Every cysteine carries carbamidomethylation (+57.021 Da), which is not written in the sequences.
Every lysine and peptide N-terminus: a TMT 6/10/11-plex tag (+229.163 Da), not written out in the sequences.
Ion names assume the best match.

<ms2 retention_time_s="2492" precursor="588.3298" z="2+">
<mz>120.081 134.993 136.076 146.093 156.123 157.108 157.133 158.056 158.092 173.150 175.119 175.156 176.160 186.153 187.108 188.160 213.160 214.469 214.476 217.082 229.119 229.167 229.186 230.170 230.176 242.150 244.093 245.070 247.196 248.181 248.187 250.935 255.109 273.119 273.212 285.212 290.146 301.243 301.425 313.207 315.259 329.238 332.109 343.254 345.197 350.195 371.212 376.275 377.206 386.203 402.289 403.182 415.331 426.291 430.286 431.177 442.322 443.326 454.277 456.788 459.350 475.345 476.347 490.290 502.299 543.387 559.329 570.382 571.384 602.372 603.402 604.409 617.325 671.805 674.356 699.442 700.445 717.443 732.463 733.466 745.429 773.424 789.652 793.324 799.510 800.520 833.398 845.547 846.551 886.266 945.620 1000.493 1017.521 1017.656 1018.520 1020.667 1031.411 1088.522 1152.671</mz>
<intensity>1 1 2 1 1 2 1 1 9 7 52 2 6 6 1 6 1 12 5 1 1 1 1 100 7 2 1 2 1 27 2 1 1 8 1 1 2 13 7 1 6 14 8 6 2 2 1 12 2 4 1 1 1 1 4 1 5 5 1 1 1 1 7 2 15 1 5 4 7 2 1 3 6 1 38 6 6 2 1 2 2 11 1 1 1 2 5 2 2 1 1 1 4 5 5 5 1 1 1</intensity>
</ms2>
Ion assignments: 175.119 y1, 290.146 y2, 502.299 y4, 617.325 y5, 833.398 y7, 343.254 b1, 430.286 b2, 559.329 b3, 674.356 b4, 773.424 b5, 157.108 y1-H2O, 158.092 y1-NH3, 273.119 y2-NH3, 386.203 y3-NH3, 315.259 a1, 402.289 a2, 745.429 a5, 332.109 SEN(deam) internal, 431.177 SEN(deam)V internal, 230.170 whole tag
Peptide call: LSEN(deam)VIDR (almost certain)
Formula: C47[13C]4H87N12[15N]O18
Calculated monoisotopic mass: 1174.6397 Da
Explained intensity: 52%
Cleavages seen: 7 of 7
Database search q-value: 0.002
Protein: MICOS complex subunit Mic19 (Chchd3, Q9CRB9)
Measured neutral mass: 1174.645 Da
Residues the ladder does not order: none

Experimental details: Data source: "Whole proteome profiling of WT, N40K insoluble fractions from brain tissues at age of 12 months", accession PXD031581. Organism(s): Mus musculus. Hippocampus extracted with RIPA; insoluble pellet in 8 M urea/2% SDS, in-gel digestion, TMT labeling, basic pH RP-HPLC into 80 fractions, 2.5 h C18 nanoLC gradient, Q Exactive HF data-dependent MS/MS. Conditions of this sample: run type: fraction series; material: hippocampus; time: 12 months of age; extract: RIPA-insoluble fraction (8 M urea, 2% SDS); tmt mix: wild type and N40K transgenic; fraction: 25. Proteins were cut into peptides with trypsin. Mass spectrometer Q Exactive HF, fragmentation HCD.